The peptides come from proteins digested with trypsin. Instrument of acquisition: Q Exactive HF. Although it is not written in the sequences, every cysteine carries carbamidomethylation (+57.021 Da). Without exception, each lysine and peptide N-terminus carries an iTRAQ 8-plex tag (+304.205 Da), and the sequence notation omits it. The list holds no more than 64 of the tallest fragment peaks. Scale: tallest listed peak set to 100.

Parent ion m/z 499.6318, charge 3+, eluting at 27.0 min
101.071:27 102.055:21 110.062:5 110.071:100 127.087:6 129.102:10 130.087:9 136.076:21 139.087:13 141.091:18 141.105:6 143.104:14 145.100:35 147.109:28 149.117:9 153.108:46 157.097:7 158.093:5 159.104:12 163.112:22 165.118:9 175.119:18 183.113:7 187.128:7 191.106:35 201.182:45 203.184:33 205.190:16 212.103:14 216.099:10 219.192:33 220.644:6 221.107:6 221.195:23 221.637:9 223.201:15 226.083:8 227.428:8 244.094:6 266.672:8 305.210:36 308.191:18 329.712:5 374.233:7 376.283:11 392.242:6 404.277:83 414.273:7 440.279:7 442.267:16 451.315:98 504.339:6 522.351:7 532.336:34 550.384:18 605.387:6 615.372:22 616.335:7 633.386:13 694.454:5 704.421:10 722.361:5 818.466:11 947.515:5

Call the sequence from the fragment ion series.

The precursor m/z of 499.6318 at charge 3+ translates to a neutral mass of 1495.874 Da.

From the N-terminus, the b series, with one proton (1.007) as its origin:
b1 404.277: +403.270 = V with the terminal +304.21
b2 532.336: +128.059 = Q
b3 633.386: +101.050 = T
b4 704.421: +71.035 = A
b5 818.466: +114.045 = N
b6 947.515: +129.049 = E
From the last b ion up to MH+ less water: 531.36 = a gap (could be K(+304.21) + V, in either order)

Partial sequence: VQTANE[531.36].

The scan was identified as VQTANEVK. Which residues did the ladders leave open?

The gap of 531.36 is VK(+304.21), calculated 531.369.
Peptide mass: 1495.882 Da (calculated).

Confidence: secure, 99%
Fragment annotation: immonium Q 101.071, immonium E 102.055, intact tag 305.210, a1+ 376.283, b1+ 404.277, y1+ 451.315, a2+ 504.339, b2+ 532.336, y2+ 550.384, a3+ 605.387, b3-H2O+ 615.372, b3+ 633.386, b4+ 704.421, b5+ 818.466, b6+ 947.515